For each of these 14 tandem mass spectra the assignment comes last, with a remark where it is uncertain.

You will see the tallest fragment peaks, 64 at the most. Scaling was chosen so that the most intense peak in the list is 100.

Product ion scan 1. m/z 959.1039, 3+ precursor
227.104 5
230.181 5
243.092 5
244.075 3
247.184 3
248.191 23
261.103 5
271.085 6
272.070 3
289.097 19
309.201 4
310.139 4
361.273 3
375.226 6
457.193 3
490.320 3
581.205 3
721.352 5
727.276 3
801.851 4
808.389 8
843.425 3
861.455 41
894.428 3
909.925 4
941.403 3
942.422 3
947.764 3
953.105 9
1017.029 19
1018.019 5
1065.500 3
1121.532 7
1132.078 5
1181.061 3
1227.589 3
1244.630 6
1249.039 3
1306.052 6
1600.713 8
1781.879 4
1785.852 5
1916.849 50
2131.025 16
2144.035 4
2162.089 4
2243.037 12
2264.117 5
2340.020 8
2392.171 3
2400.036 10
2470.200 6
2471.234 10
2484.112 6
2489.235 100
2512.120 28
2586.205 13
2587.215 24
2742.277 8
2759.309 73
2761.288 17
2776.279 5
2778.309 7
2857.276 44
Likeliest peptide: QC[Carbamidomethyl]PETEPHDTK[Label:2H(4)]EENS[Phospho]R[Label:13C(6)]DLEELPK[Label:2H(4)]
Confidence in the match: medium, 70%
Also possible: QC[Carbamidomethyl]PETEPHDT[Phospho]K[Label:2H(4)]EENSR[Label:13C(6)]DLEELPK[Label:2H(4)] [very low, 15%]
Too few site-determining ions to place the modification firmly.
Assigned peaks (best match):
2489.235,y21-H3PO4
2587.215,y21
248.191,y2
1017.029,y17-H3PO4++
289.097,b2
2131.025,y17
2243.037,y18-NH3
953.105,p-H2O+++
1121.532,y18-H2O++
1306.052,b21-NH3++
271.085,b2-H2O
1132.078,y19-H3PO4++
230.181,y2-H2O
261.103,a2
1781.879,y14
2162.089,y18-H3PO4
457.193,internal-PETE
727.276,b6-H2O
2392.171,y20-H3PO4
272.070,b2-NH3
361.273,y3
490.320,y4
1181.061,y19++

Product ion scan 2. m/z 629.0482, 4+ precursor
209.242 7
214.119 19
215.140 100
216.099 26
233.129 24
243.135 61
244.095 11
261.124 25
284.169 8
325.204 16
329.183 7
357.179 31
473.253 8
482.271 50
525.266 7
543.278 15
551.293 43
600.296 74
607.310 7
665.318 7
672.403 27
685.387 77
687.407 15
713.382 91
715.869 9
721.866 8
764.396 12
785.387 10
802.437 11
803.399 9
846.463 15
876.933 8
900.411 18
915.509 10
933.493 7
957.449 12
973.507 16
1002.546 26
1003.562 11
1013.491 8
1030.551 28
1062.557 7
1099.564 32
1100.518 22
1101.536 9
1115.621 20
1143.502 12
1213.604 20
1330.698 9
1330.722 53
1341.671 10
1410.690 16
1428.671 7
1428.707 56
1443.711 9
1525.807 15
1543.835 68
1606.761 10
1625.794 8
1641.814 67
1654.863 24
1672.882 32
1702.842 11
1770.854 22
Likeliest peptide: R[Label:13C(6)]HQDGLPYIDDS[Phospho]PSSSPHLSSK[Label:2H(4)]
Confidence in the match: high, 98%
Assigned peaks:
713.382,b6
685.387,a6
600.296,b5
1099.564,y11-H3PO4
1030.551,y10
672.403,y6
973.507,b8
325.204,y3
846.463,y8
543.278,b4
957.449,y17++
1702.842,y16-H3PO4
785.387,b14-H3PO4++
803.399,y15-H3PO4++
721.866,y14-H3PO4++
665.318,y13-H3PO4++
525.266,b4-H2O
933.493,y9

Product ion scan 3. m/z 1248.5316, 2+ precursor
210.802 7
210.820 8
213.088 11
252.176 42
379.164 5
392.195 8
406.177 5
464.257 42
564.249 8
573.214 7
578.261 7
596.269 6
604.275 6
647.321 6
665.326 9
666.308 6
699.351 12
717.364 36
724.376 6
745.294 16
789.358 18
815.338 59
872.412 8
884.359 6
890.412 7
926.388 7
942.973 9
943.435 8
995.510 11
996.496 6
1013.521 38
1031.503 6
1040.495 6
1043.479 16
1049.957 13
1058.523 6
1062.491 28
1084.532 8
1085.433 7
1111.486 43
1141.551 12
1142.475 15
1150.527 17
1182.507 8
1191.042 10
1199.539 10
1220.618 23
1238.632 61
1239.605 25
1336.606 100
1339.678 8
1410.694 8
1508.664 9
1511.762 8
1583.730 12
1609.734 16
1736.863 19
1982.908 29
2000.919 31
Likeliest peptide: GGAPDPS[Phospho]PGATATPGAPAQPSS[Phospho]PDAR[Label:13C(6)]
Confidence in the match: medium, 80%
Also possible: GGAPDPS[Phospho]PGATATPGAPAQPS[Phospho]SPDAR[Label:13C(6)] [very low, 10%]
Too few site-determining ions to place the modification firmly.
Assigned peaks (best match):
1336.606,y13
1238.632,y13-H3PO4
815.338,y7
1111.486,y10
464.257,y4
252.176,y2
1013.521,y10-H3PO4
717.364,y7-H3PO4
2000.919,y21-H3PO4
1062.491,b13-H3PO4
1736.863,y19-H3PO4
789.358,b10-H3PO4
1609.734,y16
1049.957,y21++
1583.730,b19-H3PO4
213.088,internal-PD
1199.539,p-H3PO4++
1508.664,y15
1511.762,y16-H3PO4
1084.532,y11-H3PO4
1339.678,y14-H3PO4
564.249,b7-H3PO4
1182.507,y11
1410.694,y15-H3PO4
890.412,b11-H3PO4

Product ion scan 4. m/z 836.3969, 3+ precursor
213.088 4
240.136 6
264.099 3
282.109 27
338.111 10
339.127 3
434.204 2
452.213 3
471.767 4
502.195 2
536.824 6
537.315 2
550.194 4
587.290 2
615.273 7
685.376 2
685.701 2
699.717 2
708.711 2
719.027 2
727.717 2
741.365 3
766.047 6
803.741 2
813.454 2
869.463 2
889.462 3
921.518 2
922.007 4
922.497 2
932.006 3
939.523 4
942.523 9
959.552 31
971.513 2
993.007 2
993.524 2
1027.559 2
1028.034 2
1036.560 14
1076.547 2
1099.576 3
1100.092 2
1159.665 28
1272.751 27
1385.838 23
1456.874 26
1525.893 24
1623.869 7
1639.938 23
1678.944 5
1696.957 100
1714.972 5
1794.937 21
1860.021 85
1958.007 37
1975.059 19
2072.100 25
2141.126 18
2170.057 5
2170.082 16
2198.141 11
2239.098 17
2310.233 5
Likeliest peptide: LGS[Phospho]PDYGNS[Phospho]ALLSLPGYR[Label:13C(6)]PTTR[Label:13C(6)]
Confidence in the match: high, 99%
Assigned peaks:
1696.957,y16-H3PO4
1860.021,y17-H3PO4
1958.007,y17
959.552,y8
1159.665,y10
1272.751,y11
1456.874,y13
2072.100,y19-H3PO4
1525.893,y14-H3PO4
1639.938,y15-H3PO4
1385.838,y12
1794.937,y16
1975.059,y18-H3PO4
2239.098,y20-H3PO4
2170.082,y19
1036.560,y19-H3PO4++
338.111,b3
942.523,y8-NH3
1623.869,y14
240.136,b3-H3PO4
536.824,y9++
550.194,b5
213.088,internal-PD
471.767,y8-NH3++
452.213,b5-H3PO4
889.462,y16-NH3++
803.741,p-H3PO4+++
869.463,y15++
1076.547,y19-H2O++

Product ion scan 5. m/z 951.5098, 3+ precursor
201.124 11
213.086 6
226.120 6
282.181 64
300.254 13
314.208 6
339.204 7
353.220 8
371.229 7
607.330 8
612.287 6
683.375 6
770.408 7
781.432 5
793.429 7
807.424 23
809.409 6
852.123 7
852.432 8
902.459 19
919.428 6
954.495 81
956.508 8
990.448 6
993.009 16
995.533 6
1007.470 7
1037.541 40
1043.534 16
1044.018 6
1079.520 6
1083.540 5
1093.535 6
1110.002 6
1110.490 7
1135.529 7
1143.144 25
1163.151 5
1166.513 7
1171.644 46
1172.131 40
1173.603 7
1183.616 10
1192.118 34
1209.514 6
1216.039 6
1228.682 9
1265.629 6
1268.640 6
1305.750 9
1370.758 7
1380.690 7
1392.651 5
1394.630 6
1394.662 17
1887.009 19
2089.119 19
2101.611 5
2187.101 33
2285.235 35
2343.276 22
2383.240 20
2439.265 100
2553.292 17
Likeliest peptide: VSLLGPVTTPEHQLLK[Label:2H(4)]T[Phospho]PSSSSLSQR[Label:13C(6)]
Confidence in the match: fairly high, 90%
Assigned peaks:
2439.265,b23-H2O
954.495,y9
282.181,b3-H2O
1171.644,y22-H3PO4++
1037.541,y10-H3PO4
2285.235,y21-H3PO4
1192.118,y21++
2187.101,y19
1143.144,y21-H3PO4++
2383.240,y21
2089.119,y19-H3PO4
1887.009,y17-H3PO4
2553.292,y23
993.009,y17++
1043.534,y18++
201.124,internal-SL
1183.616,y21-NH3++
607.330,b12-H2O++
371.229,internal-SLLG
1135.529,y10
770.408,y7
1380.690,y12
314.208,internal-SLL
1268.640,y23-NH3++
683.375,y6

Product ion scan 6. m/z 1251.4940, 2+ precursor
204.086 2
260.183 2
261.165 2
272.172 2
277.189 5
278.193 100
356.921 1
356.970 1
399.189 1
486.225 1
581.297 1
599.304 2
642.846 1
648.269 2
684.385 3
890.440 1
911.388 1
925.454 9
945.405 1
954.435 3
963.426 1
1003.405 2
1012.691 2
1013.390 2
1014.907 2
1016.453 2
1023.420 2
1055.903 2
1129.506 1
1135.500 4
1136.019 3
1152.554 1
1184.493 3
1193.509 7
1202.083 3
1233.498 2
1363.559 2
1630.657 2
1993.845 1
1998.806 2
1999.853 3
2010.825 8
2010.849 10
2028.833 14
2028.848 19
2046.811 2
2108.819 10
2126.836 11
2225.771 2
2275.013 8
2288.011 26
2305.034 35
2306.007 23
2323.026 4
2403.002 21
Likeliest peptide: SPVDSLS[Phospho]SSSSSYDGS[Phospho]DR[Label:13C(6)]EDPR[Label:13C(6)]
Confidence in the match: very low, 20%
Also possible: SPVDSLSSSSS[Phospho]SYDGS[Phospho]DR[Label:13C(6)]EDPR[Label:13C(6)] [very low, 15%]; SPVDSLSS[Phospho]SSSSYDGS[Phospho]DR[Label:13C(6)]EDPR[Label:13C(6)] [very low, 10%]; SPVDSLSSSSSS[Phospho]YDGS[Phospho]DR[Label:13C(6)]EDPR[Label:13C(6)] [very low, 10%]
Too few site-determining ions to place the modification firmly.
Assigned peaks (best match):
278.193,y2
2126.836,b20-H3PO4
925.454,y8-H3PO4
684.385,y5
1003.405,y18-H3PO4++
261.165,y2-NH3
1016.453,b11-H3PO4
260.183,y2-H2O
1023.420,y8
599.304,b6
486.225,b5
581.297,b6-H2O
399.189,b4

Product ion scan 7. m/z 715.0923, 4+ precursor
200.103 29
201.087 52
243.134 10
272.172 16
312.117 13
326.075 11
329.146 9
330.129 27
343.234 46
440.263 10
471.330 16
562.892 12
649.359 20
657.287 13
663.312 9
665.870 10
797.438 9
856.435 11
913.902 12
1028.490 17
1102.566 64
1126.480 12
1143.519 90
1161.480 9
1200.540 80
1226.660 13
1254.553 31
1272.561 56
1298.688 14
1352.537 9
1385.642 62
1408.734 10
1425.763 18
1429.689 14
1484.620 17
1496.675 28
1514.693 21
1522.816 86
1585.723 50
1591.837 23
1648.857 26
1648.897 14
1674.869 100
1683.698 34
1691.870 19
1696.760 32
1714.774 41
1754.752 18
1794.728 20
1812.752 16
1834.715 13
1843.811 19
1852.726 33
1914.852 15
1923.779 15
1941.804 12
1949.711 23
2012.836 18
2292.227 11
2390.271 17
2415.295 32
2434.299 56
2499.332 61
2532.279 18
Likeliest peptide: SGT[Phospho]PPR[Label:13C(6)]QGSITS[Phospho]PQANEQSVTPQR[Label:13C(6)]R[Label:13C(6)]
Confidence in the match: low, 50%
Also possible: S[Phospho]GTPPR[Label:13C(6)]QGSITS[Phospho]PQANEQSVTPQR[Label:13C(6)]R[Label:13C(6)] [very low, 25%]
Too few site-determining ions to place the modification firmly.
Assigned peaks (best match):
1522.816,y13
2434.299,y22-H3PO4
1591.837,y14-H3PO4
649.359,y11++
1425.763,y12
2532.279,y22
1226.660,y10
856.435,b9-H3PO4
326.075,b3
1408.734,y12-NH3

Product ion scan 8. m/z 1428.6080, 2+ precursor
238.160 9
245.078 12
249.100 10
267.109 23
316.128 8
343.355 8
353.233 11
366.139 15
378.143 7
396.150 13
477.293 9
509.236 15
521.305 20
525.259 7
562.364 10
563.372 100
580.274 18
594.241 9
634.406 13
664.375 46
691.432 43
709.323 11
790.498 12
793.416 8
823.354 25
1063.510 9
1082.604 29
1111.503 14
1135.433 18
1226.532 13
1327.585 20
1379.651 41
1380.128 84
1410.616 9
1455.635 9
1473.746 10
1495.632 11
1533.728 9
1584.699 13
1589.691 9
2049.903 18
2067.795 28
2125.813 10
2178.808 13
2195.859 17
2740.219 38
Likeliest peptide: HEELAENYS[Phospho]DDFEDEYVGAPLTTK[Label:2H(4)]
Confidence in the match: high, 98%
Assigned peaks:
563.372,y5
691.432,y7
1082.604,y10
2067.795,b17-H3PO4
823.354,b7
267.109,b2
2049.903,y18-H3PO4
580.274,b5
2195.859,b19-H3PO4
509.236,b4
634.406,y6
396.150,b3
790.498,y8
245.078,internal-ED
353.233,y3
709.323,b6
1473.746,y13
249.100,b2-H2O
378.143,b3-H2O

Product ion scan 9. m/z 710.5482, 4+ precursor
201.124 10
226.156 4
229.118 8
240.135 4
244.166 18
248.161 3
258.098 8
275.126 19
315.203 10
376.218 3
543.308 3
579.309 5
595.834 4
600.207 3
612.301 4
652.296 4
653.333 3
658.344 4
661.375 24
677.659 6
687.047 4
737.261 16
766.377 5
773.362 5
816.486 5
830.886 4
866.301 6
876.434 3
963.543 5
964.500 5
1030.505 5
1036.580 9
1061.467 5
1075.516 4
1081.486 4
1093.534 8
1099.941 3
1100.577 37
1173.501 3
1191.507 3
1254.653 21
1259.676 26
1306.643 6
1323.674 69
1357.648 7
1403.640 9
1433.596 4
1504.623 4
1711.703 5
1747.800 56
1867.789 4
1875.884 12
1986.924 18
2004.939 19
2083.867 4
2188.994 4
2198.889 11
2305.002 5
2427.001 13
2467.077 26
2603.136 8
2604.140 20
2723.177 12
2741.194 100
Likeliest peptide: HHYDSDEKSET[Phospho]REN[Deamidated]GVTDDLDAPK
Confidence in the match: fairly high, 90%
Assigned peaks:
2467.077,y22-H3PO4
2604.140,y23-H3PO4
275.126,b2
1986.924,y18-H3PO4
244.166,y2
737.261,b6-H2O
2427.001,b21-H3PO4
2198.889,b19-H3PO4
315.203,y3
866.301,b7-H2O
773.362,y7
1711.703,b14-H3PO4
1030.505,y10
658.344,y6
2188.994,y20-H3PO4
226.156,y2-H2O
1867.789,b16-H3PO4
2083.867,b18-H3PO4
1099.941,b19-H3PO4++
543.308,y5

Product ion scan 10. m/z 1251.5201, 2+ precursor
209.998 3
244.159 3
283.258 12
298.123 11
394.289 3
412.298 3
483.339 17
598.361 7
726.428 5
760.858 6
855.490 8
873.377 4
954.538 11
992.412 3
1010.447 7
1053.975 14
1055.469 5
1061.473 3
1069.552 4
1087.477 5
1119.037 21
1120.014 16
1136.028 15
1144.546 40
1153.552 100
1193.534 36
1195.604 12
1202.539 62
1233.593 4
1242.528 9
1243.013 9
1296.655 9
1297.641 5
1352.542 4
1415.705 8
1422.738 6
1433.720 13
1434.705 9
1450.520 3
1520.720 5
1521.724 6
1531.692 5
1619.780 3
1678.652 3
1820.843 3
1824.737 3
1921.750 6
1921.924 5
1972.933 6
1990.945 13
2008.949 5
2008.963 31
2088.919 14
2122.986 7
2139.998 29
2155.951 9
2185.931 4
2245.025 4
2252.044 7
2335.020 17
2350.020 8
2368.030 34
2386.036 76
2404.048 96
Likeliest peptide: S[Phospho]PMSTNSSVHTGS[Phospho]DVEQDAEK[Label:2H(4)]K[Label:2H(4)]
Confidence in the match: fairly high, 85%
Also possible: S[Phospho]PMSTNSSVHT[Phospho]GSDVEQDAEK[Label:2H(4)]K[Label:2H(4)] [very low, 15%]
Too few site-determining ions to place the modification firmly.
Assigned peaks (best match):
1202.539,p-H3PO4++
2008.963,y19-H3PO4
2139.998,y20-H3PO4
1119.037,y21-H3PO4++
2335.020,y21
483.339,y4
2088.919,y19-H2O
1053.975,y19++
1433.720,y13-H3PO4
1195.604,y11-H3PO4
283.258,y2
298.123,b3-H3PO4
954.538,y8
1242.528,p-H2O++
1296.655,y12-H3PO4
1243.013,p-NH3++
598.361,y5
1010.447,y18++
1921.750,b18-H3PO4
1531.692,y13
726.428,y6
1921.924,y18-H3PO4
873.377,b9-H3PO4
1069.552,y9
1450.520,b14-H3PO4
1619.780,y15-H3PO4
1678.652,b16-H3PO4
394.289,y3-H2O
412.298,y3

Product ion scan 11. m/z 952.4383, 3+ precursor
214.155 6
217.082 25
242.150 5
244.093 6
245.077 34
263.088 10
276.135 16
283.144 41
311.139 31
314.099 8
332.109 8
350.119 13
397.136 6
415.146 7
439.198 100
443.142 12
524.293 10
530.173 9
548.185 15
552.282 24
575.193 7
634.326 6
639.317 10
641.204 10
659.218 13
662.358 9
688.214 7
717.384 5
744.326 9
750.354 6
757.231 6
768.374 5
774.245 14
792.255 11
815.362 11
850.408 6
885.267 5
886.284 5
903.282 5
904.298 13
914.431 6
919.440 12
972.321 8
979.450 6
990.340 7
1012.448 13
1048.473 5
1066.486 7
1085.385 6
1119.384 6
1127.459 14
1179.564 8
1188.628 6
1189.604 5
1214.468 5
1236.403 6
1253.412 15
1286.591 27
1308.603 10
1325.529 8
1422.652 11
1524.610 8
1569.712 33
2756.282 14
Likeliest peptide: R[Label:13C(6)]NDEITDESLENFPSSTVAGGSQS[Phospho]PK[Label:2H(4)]
Confidence in the match: medium, 70%
Also possible: R[Label:13C(6)]NDEITDESLENFPSSTVAGGS[Phospho]QSPK[Label:2H(4)] [very low, 20%]
Too few site-determining ions to place the modification firmly.
Assigned peaks (best match):
1569.712,b13
1286.591,y13
815.362,y8
1422.652,b12
1308.603,b11
744.326,y7
1179.564,b10
332.109,internal-DES
314.099,internal-DES-H2O
1066.486,b9
914.431,y9
1188.628,y13-H3PO4
850.408,b7
979.450,b8
634.326,b5
1048.473,b9-H2O
717.384,y8-H3PO4

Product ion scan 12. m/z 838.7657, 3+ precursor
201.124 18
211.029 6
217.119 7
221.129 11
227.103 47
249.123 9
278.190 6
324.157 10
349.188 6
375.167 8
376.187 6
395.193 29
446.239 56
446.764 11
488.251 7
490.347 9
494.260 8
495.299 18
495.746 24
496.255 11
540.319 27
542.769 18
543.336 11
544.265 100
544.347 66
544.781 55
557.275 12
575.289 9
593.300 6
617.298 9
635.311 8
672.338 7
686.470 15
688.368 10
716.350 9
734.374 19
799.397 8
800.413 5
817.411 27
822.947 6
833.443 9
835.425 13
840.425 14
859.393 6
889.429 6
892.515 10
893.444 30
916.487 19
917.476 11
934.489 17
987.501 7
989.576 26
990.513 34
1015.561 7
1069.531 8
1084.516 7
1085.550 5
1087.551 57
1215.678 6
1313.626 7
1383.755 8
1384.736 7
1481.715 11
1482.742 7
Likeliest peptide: TVSFSAIEVVPAPEPPPAT[Phospho]PPQAK[Label:2H(4)]
Confidence in the match: fairly high, 90%
Assigned peaks:
544.347,y5
1087.551,y10
227.103,internal-PE
990.513,y9
893.444,y8
395.193,internal-PAPE
817.411,b8-H2O
989.576,y10-H3PO4
495.746,y9++
916.487,b9-H2O
201.124,b2
495.299,y10-H3PO4++
934.489,b9
840.425,y16++
835.425,b8
446.764,y9-H3PO4++
1481.715,y14
324.157,internal-PEP
688.368,b7-H2O
892.515,y9-H3PO4
575.289,b6-H2O
1069.531,y10-H2O
1383.755,y14-H3PO4
1015.561,b10-H2O
1313.626,y12
593.300,b6
1215.678,y12-H3PO4

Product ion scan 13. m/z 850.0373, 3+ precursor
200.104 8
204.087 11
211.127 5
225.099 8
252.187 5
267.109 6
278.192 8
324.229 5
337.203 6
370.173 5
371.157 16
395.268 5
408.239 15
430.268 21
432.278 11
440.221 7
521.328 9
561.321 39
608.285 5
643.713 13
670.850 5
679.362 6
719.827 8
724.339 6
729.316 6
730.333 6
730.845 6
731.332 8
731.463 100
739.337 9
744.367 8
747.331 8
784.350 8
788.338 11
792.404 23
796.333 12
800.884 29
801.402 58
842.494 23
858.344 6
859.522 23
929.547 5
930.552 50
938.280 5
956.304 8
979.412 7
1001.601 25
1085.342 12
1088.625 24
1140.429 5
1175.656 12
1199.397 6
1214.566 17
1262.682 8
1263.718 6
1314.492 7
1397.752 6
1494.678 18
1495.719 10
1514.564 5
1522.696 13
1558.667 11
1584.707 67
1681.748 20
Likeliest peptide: SHS[Phospho]SSSSSEENSSSSAAQPLLAGEK[Label:2H(4)]
Confidence in the match: very low, 25%
Also possible: SHSS[Phospho]SSSSEENSSSSAAQPLLAGEK[Label:2H(4)] [very low, 20%]; SHSSS[Phospho]SSSEENSSSSAAQPLLAGEK[Label:2H(4)] [very low, 20%]; SHSSSS[Phospho]SSEENSSSSAAQPLLAGEK[Label:2H(4)] [very low, 15%]
Too few site-determining ions to place the modification firmly.
Assigned peaks (best match):
731.463,y7
930.552,y9
1001.601,y10
1088.625,y11
859.522,y8
842.494,y8-NH3
430.268,y8++
408.239,y4
643.713,b12++
1175.656,y12
1085.342,b10
521.328,y5
1262.682,y13
956.304,b9
225.099,b2
1199.397,b11
337.203,y3
395.268,internal-PLLA
324.229,internal-PLL
938.280,b9-H2O

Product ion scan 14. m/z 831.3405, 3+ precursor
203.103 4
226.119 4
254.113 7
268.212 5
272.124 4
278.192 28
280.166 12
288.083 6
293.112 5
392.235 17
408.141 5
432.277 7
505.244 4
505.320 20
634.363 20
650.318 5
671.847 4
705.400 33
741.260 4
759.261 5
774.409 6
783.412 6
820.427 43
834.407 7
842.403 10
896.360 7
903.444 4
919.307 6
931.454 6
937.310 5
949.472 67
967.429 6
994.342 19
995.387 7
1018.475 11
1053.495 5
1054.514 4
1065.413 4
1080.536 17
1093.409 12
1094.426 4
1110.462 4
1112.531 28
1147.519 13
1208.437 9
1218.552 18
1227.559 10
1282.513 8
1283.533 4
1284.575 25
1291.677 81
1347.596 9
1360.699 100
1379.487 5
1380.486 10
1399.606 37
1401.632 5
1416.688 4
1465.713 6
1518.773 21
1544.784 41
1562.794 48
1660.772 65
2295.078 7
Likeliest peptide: GR[Label:13C(6)]SS[Phospho]ESSC[Carbamidomethyl]GVDGDYEDAELNPR[Label:13C(6)]
Confidence in the match: very low, 35%
Also possible: GR[Label:13C(6)]S[Phospho]SESSC[Carbamidomethyl]GVDGDYEDAELNPR[Label:13C(6)] [very low, 35%]; GR[Label:13C(6)]SSES[Phospho]SC[Carbamidomethyl]GVDGDYEDAELNPR[Label:13C(6)] [very low, 25%]
Too few site-determining ions to place the modification firmly.
Assigned peaks (best match):
949.472,y8
820.427,y7
1399.606,y12
705.400,y6
278.192,y2
1112.531,y9
1284.575,y11
505.320,y4
634.363,y5
994.342,b9
392.235,y3
1093.409,b10
1380.486,b13
1227.559,y10
1208.437,b11
1282.513,b13-H3PO4
896.360,b9-H3PO4
288.083,internal-DGD
919.307,b8-H2O
931.454,y8-H2O
408.141,internal-DYE
293.112,b5-H2O++
937.310,b8
1110.462,b11-H3PO4
272.124,internal-GVD
505.244,b5-H3PO4
1065.413,a10

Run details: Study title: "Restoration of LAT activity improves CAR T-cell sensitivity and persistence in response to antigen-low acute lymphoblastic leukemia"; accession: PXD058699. Sample source (organism): Homo sapiens. SDS/TCEP lysis, SP3 digestion with Lys-C/trypsin, TiO2 then Fe-NTA phosphopeptide enrichment, high-pH C18 fractionation into 12 concatenated fractions; SILAC (light/medium/heavy) analysed on Q Exactive HF-X. The enzyme used for digestion was trypsin. The instrument used was Q Exactive HF-X. The peak lists were processed by MaxQuant, which moves fragments of known charge to their 1+ m/z.